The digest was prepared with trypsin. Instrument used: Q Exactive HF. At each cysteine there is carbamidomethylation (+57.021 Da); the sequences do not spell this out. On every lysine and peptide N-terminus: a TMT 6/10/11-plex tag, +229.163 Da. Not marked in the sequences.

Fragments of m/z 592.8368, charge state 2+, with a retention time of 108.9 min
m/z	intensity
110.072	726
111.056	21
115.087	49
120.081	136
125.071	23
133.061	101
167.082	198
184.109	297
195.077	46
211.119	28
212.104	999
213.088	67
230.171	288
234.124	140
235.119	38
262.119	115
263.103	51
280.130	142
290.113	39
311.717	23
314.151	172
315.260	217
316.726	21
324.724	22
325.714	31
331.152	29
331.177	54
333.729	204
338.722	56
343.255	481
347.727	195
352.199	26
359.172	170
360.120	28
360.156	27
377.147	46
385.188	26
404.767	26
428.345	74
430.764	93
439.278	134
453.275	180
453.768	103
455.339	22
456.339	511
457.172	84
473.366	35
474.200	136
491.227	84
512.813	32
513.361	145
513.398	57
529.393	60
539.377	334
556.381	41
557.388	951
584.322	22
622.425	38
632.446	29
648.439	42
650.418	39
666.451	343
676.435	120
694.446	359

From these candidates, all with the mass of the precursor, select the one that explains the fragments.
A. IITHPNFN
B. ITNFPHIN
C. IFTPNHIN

It's A: IITHPNFN. The counts of b and y ions that match are 9 for A, 2 for B and 2 for C.

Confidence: 98%
Ion assignments:
133.061,y_1
280.130,y_2
491.227,y_4
343.255,b_1
456.339,b_2
557.388,b_3
694.446,b_4
347.727,b_4^2+
453.275,b_6^2+
262.119,y_2-18
263.103,y_2-17
377.147,y_3-17
474.200,y_4-17
539.377,b_3-18
676.435,b_4-18
338.722,b_4-18^2+
315.260,a_1
428.345,a_2
529.393,a_3
666.451,a_4
584.322,p-17^2+
184.109,PN-28 internal
212.104,PN internal
235.119,HP internal
352.199,ITH internal
359.172,PNF internal
110.072,immonium H
120.081,immonium F
230.171,cleaved tag